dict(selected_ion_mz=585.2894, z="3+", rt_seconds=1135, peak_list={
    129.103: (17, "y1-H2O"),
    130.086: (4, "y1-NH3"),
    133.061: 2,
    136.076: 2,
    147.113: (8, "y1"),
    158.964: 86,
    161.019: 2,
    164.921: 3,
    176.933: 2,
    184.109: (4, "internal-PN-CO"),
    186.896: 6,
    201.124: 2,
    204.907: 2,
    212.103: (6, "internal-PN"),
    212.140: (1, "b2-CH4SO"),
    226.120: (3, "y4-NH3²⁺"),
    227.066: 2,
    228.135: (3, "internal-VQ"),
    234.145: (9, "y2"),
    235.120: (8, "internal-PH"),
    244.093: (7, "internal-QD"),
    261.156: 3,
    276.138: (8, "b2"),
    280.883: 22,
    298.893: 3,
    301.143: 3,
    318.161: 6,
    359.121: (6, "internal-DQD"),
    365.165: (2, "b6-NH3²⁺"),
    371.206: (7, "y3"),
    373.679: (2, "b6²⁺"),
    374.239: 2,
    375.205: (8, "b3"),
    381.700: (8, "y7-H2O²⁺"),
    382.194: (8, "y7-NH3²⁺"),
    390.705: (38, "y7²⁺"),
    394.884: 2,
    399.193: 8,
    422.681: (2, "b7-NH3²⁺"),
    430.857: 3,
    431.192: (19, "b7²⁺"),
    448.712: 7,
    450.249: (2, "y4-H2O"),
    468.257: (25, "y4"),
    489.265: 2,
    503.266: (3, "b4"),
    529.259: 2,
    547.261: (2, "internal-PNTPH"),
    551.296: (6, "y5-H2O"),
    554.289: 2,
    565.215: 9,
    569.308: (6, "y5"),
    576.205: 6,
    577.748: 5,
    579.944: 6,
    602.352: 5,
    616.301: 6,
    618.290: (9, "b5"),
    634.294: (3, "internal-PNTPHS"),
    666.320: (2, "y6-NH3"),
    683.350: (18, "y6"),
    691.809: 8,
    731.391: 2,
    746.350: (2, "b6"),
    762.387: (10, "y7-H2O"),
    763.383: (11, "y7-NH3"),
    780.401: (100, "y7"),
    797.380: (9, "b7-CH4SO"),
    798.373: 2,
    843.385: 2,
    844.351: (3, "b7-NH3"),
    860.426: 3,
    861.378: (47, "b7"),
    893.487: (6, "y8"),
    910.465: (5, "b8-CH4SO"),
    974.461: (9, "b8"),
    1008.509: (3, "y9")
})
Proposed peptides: {"M[+15.9949]KVQDQDLPNTPHSK": "near certain"}
Mods: oxidation on M1
Molecular formula: C73H120N22O26S
Calculated mass: 1752.8465 Da
Precursor mass error: -0.1 ppm
Matched intensity: 67%
Protein match: Desmocollin-1 (DSC1, Q08554)
Observed mass: 1752.846 Da
Stretches of unproven order: M1-K2

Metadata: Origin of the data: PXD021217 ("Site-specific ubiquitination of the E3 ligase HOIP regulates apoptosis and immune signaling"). The sample material stems from Homo sapiens. The protease used was trypsin. Instrument and fragmentation method: Q Exactive, HCD.